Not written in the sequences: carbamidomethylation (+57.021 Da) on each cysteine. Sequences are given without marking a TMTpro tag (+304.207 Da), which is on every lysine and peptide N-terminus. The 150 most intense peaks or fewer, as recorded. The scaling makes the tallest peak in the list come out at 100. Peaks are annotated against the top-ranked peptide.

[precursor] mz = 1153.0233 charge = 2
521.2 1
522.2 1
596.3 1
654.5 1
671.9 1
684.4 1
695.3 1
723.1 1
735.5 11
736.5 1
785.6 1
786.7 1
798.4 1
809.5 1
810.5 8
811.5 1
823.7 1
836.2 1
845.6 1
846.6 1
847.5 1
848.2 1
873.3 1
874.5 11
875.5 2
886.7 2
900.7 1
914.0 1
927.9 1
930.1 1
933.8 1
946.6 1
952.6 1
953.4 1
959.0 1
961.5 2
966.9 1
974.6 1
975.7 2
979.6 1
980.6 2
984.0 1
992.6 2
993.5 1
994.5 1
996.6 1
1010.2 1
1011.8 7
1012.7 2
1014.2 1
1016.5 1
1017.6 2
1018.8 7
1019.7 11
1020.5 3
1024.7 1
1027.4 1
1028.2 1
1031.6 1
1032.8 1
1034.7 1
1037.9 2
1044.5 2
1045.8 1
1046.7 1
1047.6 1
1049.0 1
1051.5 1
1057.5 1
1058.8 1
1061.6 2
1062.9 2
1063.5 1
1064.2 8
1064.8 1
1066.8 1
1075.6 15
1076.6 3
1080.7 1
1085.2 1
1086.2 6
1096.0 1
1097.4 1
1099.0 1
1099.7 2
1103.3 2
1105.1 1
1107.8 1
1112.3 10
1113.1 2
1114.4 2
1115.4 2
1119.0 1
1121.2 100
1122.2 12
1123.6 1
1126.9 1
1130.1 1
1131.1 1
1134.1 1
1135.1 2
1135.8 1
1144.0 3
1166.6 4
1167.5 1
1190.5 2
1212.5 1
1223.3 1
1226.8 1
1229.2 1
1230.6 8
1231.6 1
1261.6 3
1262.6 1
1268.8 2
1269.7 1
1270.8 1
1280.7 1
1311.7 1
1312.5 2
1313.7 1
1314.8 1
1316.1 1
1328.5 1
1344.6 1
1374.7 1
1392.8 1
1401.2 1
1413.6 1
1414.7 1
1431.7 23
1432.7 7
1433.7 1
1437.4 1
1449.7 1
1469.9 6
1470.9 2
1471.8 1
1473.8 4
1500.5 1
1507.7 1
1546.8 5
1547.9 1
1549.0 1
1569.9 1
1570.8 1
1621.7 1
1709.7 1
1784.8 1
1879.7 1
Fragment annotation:
y9: 1075.6
y11 +AD: 1261.6
y13 +GL: 1431.7
y14 +D: 1546.8
b5: 874.5
b9: 1230.6
parent-H2O(2+): 1144.0
b5+i: 875.5
y9+i: 1076.6
b9+i: 1231.6
y11+i: 1262.6
y13+i: 1432.7
y14+i: 1547.9
Interpretation: GSM[Oxidation]YDGLADNYNYGTTSR
How sure: fairly high, 90%
Intensity explained: 20%
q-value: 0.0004
Source protein: Plakophilin-1 (PKP1, Q13835)
Protein positions: 68-85
Organism: Homo sapiens
Residues whose order the peaks leave open: G1-Y4, G6-L7, A8-D9, N10-R18

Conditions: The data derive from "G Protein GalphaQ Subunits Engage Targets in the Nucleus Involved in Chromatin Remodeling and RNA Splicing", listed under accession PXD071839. The sample was taken from Homo sapiens. Conditions of this sample: strain: HEK293A; material: cells; extract: streptavidin pulldown of biotinylated proteins; multiplexed conditions: Galphaq(Q209L)-TurboID, Galphaq(wild type)-TurboID, TurboID-CaaX control. The enzyme used for digestion was trypsin. Spectra were recorded on Orbitrap Fusion using CID fragmentation. Fragment tolerance: 0.5 m/z.